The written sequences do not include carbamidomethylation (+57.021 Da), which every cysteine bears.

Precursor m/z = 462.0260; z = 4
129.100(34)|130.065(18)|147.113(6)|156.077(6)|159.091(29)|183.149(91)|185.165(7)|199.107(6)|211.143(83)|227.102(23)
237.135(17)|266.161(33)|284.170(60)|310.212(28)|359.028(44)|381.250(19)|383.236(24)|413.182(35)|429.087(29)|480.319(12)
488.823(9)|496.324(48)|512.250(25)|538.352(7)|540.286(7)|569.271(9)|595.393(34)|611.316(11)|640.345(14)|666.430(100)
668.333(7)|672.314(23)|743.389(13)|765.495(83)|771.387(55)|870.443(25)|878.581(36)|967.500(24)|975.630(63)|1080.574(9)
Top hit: MKPEWVVPLVAVLVHK (almost certain, 99%)
Modifications: none; Calculated monoisotopic mass: 1844.0746 Da; Precursor error: +0.1 ppm; Share of listed intensity explained: 87%; Backbone bonds with an ion: 11 of 15; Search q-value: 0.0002; Observed mass: 1844.075 Da; Cleavage: one end was not made by the enzyme; Order not shown by the fragments: M1-W5
Fragment assignments: 129.100 is y1-H2O | 147.113 is y1 | 159.091 is Imm-W | 183.149 is int. PL-CO | 199.107 is int. PE-CO | 211.143 is int. PL | 227.102 is int. PE | 237.135 is int. VH | 266.161 is y2-H2O | 284.170 is y2 | 310.212 is int. VPL | 381.250 is int. PLVA | 383.236 is y3 | 413.182 is int. PEW | 480.319 is int. PLVAV | 496.324 is y4 | 512.250 is int. PEWV | 595.393 is y5 | 611.316 is int. PEWVV | 666.430 is y6 | 672.314 is b5 | 743.389 is a6 | 765.495 is y7 | 771.387 is b6 | 870.443 is b7 | 878.581 is y8 | 967.500 is b8 | 975.630 is y9 | 1080.574 is b9

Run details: The sample was sourced from Sordaria macrospora. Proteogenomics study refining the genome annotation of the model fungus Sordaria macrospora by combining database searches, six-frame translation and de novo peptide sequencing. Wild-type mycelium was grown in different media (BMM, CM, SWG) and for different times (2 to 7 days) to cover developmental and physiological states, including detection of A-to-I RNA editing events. Conditions of this sample: strain: R19027 (wild type); genotype: wild type; genome: PRJNA391581; material: mycelium; time: 7 days; medium: BMM liquid medium; method: trypsin digestion, pH 8. The enzyme used for digestion was trypsin.